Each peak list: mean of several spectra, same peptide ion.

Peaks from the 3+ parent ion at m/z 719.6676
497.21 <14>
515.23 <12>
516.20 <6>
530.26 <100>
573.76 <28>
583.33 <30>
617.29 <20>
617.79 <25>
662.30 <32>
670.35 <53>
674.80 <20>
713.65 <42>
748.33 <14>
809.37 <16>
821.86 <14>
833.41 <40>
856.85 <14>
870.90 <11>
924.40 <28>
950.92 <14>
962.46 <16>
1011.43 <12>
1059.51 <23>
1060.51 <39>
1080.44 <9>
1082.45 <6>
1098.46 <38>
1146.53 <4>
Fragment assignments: 497.21 [b8-H2O^2+]; 515.23 [b4]; 530.26 [y9^2+]; 573.76 [y10^2+]; 583.33 [y5]; 617.29 [y11^2+]; 617.79 [y11^2+ iso1]; 662.30 [b5]; 670.35 [y6]; 674.80 [y12^2+]; 713.65 [prec-H2O^3+]; 748.33 [y13^2+]; 809.37 [b6]; 821.86 [y14^2+]; 833.41 [y7]; 924.40 [b7]; 962.46 [y8]; 1011.43 [b8]; 1059.51 [y9]; 1080.44 [b9-H2O]; 1098.46 [b9]; 1146.53 [y10]
Ranked matches:
  KEQEFFDSSPEYSHLASR (confidence 0.99)
Formula: C95H137N25O33
Monoisotopic mass: 2155.9811 Da
Share of listed intensity explained: 87%
Cleavages seen: 10 of 17
Order not shown by the fragments: K1-E4, H14-R18

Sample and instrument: The sample was obtained from Zea mays. MS2 fragmentation method: CID.